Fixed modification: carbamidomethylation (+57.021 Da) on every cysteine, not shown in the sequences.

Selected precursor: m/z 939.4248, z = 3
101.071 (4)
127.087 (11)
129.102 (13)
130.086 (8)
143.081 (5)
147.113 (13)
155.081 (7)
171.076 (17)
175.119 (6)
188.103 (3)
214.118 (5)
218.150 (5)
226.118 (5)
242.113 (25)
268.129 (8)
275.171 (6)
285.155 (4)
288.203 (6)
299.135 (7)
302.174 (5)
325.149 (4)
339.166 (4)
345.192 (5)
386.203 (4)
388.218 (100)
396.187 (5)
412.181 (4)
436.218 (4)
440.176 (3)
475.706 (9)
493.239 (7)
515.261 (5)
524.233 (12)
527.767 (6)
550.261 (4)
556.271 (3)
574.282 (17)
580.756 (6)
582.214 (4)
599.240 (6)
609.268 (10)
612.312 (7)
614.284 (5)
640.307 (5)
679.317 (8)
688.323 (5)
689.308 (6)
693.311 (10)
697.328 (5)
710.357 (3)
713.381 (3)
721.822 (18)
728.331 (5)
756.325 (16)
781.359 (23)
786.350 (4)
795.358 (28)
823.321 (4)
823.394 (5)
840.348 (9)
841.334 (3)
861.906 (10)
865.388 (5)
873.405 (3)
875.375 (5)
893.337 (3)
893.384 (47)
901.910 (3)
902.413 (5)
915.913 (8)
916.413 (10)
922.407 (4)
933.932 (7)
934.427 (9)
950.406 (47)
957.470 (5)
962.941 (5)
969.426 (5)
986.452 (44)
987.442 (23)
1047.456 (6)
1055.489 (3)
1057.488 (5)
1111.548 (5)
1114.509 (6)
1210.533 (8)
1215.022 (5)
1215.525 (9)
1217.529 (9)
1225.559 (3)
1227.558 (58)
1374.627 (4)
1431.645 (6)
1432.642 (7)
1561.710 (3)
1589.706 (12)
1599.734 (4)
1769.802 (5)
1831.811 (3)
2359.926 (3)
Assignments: y1 (147.113), y2 (218.150), y3 (275.171), y4 (388.218), y6 (574.282), y7 (688.323), y9 (873.405), y10 (986.452), y11 (1057.488), y12 (1114.509), y13 (1227.558), y13^2 (614.284), y14 (1374.627), y15 (1431.645), y17 (1599.734), y19 (1769.802), y20^2 (933.932), b8 (756.325), b9 (893.384), b10 (950.406), b10^2 (475.706), b11 (1047.456), b11^2 (524.233), b12^2 (580.756), b13 (1217.529), b13^2 (609.268), b15^2 (693.311), b16^2 (721.822), b17 (1589.706), b17^2 (795.358), b20^2 (915.913), b26^2 (1215.022), y1-H2O (129.102), y1-NH3 (130.086), y6-H2O (556.271), y10-NH3 (969.426), y13-NH3 (1210.533), b9-H2O (875.375), b17-H2O^2 (786.350), a8 (728.331), a9 (865.388), a10 (922.407), a17 (1561.710), int. GP-CO (127.087), int. GP[Oxidation]-CO (143.081), int. GP (155.081), int. GP[Oxidation] (171.076), int. GPA (226.118), int. P[Oxidation]GA (242.113), int. GPP[Oxidation] (268.129), int. P[Oxidation]GQ (299.135), int. GPP[Oxidation]G (325.149), int. P[Oxidation]GPA (339.166), int. P[Oxidation]GPAG (396.187), int. P[Oxidation]GAP[Oxidation]G (412.181), int. PP[Oxidation]GPA (436.218), int. PP[Oxidation]GPAG (493.239), int. P[Oxidation]GQNGE (599.240), imm Q (101.071), b20^2+i (916.413), y20^2+i (934.427), b26^2+i (1215.525), y15+i (1432.642)
Top hit: GGP[Oxidation]GERGEHGPP[Oxidation]GPAGFP[Oxidation]GAP[Oxidation]GQNGEP[Oxidation]GAK (fair, 65%) / something unlisted (speculative, 35%)
Observed mass: 2815.253 Da

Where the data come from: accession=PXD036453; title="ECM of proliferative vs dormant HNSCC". Species listed for the study: Homo sapiens and Mus musculus. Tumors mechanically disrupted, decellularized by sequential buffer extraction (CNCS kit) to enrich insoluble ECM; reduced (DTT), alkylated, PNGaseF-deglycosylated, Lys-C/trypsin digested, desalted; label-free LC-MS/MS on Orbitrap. The digest was prepared with trypsin. Note that the instrument was LTQ Orbitrap Velos.